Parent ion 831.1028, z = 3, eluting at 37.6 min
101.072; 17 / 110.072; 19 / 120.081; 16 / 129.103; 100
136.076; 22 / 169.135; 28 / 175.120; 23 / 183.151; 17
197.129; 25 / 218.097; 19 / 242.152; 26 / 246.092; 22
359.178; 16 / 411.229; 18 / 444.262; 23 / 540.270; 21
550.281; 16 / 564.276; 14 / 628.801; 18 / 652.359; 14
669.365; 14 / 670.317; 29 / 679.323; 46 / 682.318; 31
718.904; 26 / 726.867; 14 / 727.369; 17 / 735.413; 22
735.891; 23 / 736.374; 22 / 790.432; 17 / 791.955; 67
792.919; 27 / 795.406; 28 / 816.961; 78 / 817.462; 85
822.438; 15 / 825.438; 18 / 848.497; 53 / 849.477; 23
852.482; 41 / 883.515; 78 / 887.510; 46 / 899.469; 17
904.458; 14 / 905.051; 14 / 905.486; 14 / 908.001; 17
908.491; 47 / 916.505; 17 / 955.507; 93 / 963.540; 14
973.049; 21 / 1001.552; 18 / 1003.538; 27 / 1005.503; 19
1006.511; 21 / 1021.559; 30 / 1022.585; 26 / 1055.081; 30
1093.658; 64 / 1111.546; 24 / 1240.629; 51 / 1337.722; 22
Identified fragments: 101.072: imm(Q) | 110.072: imm(H) | 120.081: imm(F) | 136.076: imm(Y) | 175.120: y1+ | 564.276: b9++ | 628.801: b10++ | 670.317: b11-H2O++ | 679.323: b11++ | 682.318: y6+ | 726.867: b12-H2O++ | 727.369: b12-H2O++ M+1 | 795.406: y7+ | 905.486: b15++ | 908.491: y8+ | 1003.538: y9-H2O+ | 1021.559: y9+
Potential peptides: {"MRQFQELGHETIIILGDYTAR": 0.90}
PTMs: none | Chemical formula: C110H175N31O33S | Backbone bonds with an ion: 8 of 20 | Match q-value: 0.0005 | Observed mass: 2490.287 Da | Stretches of unproven order: M1-H9, G16-A20

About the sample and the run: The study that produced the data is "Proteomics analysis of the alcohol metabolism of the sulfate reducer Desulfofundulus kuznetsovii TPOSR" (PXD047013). The sample originates from Desulfofundulus sp. TPOSR. Enzyme used for proteolysis: trypsin. These are HCD spectra acquired on Orbitrap Exploris 480.